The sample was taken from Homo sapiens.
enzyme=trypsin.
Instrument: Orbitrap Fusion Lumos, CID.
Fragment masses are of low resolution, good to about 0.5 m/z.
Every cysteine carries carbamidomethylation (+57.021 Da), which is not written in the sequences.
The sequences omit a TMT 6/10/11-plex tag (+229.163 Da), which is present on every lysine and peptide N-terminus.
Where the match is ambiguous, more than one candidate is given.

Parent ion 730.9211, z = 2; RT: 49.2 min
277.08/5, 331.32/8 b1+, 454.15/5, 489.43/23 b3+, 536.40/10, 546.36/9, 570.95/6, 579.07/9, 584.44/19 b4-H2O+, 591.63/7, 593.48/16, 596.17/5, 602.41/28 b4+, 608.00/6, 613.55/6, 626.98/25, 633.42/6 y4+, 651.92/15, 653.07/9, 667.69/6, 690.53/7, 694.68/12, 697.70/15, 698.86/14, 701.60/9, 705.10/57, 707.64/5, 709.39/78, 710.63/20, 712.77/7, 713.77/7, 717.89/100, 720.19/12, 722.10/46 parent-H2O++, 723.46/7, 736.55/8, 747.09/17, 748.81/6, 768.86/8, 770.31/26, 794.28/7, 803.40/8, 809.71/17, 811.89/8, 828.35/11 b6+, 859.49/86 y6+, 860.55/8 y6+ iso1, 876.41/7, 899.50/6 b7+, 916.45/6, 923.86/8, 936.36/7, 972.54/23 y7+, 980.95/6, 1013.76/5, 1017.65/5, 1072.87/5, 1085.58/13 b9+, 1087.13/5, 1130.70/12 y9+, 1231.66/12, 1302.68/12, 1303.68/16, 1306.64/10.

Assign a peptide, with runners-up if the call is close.
TASLPEAGEK
Certainty: 99%
Not ruled out: n/a

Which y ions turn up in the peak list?
y4, y6, y7 and y9.

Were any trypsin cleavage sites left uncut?
Zero.

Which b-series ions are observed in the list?
b1, b3, b4, b6, b7 and b9.